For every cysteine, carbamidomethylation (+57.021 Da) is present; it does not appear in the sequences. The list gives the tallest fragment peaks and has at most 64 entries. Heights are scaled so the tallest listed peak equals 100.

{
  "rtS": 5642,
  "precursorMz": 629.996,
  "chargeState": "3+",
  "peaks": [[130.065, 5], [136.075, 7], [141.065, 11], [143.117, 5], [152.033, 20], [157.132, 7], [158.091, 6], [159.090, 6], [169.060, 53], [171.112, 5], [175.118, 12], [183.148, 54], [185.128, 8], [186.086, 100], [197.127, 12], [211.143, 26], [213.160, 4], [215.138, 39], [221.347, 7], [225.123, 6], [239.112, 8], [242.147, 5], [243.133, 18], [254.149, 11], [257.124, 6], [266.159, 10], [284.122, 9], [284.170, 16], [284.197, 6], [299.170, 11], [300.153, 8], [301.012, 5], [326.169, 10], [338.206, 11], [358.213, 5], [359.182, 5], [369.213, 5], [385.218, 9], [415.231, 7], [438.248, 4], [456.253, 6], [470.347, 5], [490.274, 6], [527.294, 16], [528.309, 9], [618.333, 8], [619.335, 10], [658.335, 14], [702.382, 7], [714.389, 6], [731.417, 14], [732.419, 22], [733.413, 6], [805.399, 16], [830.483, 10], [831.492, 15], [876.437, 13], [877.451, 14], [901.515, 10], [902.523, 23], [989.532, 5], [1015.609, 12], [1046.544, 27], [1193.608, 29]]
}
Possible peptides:
1. GQIADPIFGLAFMAATHK (99%)
Modified residues: none; Formula: C87H134N22O23S; Calculated mass: 1886.9713 Da; Share of listed intensity explained: 45%; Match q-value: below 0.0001; Protein match: Novel STAND NTPase 5 domain-containing protein (NITMOv2_0746, A0A0K2G995); Protein positions: 624-641; Organism: Nitrospira moscoviensis; Precursor neutral mass: 1886.966 Da; Stretches of unproven order: G1-Q2, A4-D5, P6-I7, H17-K18
Assigned peaks: 158.091: a2 | 169.060: b2-NH3 | 186.086: b2 | 242.147: internal GLA | 266.159: y2-H2O | 284.122: internal ADP | 284.170: y2 | 299.170: b3 | 300.153: internal IAD | 326.169: internal DPI | 358.213: internal PIF | 385.218: y3 | 415.231: internal PIFG | 438.248: y4-H2O | 456.253: y4 | 527.294: y5 | 658.335: y6 | 702.382: y13²⁺ | 805.399: y7 | 876.437: y8 | 989.532: y9 | 1046.544: y10 | 1193.608: y11

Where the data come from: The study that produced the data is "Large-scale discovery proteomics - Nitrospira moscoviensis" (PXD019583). Source organism: Nitrospira moscoviensis. Protein digestion was performed with trypsin. Acquisition was done on Q Exactive.